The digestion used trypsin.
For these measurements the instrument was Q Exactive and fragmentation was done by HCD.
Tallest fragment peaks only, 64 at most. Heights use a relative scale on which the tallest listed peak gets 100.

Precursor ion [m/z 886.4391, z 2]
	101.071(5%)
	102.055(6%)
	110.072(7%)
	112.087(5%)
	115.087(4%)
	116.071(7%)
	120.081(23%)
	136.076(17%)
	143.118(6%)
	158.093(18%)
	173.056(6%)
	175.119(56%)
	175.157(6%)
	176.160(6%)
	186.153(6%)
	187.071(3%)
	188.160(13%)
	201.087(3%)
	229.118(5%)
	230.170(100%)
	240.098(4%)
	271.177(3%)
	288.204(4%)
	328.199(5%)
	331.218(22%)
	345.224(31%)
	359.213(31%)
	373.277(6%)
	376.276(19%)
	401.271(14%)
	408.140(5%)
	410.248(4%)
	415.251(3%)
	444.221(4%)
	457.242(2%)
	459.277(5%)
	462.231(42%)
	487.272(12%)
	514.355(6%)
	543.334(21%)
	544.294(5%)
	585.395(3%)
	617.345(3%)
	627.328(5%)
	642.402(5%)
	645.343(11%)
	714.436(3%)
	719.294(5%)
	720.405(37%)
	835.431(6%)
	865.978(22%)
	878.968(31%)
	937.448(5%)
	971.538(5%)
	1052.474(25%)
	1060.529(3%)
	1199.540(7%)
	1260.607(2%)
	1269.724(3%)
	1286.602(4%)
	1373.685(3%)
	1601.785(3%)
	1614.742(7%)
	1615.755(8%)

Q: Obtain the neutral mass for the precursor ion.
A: M = (m/z − 1.00728) × 2 = 1770.864 Da.

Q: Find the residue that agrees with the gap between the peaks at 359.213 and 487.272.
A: The spacing of 128.059 matches glutamine (Q), whose residue mass is 128.059.

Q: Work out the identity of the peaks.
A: 230.170 is tag ion, 175.119 is y1, 720.405 is y6, 359.213 is b1, 345.224 is y3, 1052.474 is b7, 120.081 is Imm-F, 331.218 is a1, 158.093 is y1-17, 136.076 is Imm-Y, 487.272 is b2, 645.343 is b4, 1199.540 is b8, 102.055 is Imm-E, 835.431 is y7, 937.448 is b6, 408.140 is YED internal, 459.277 is a2, 544.294 is b3, 101.071 is Imm-Q, 229.118 is VE internal, 627.328 is b4-18, 328.199 is y3-17, 112.087 is Imm-R-17, 288.204 is y2, 617.345 is a4, 187.071 is EG internal, 271.177 is y2-17, 457.242 is y4-17

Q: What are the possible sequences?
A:
1) [TMT6plex]-EQGTYEDFVEGLR 99%

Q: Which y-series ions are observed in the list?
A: y1, y2, y3, y6 and y7.

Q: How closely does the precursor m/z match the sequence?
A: The calculated value is m/z 886.4386, and the resulting error is +0.5 ppm.

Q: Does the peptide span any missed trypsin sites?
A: No, none.

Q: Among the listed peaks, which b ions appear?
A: b1, b2, b3, b4, b6, b7 and b8.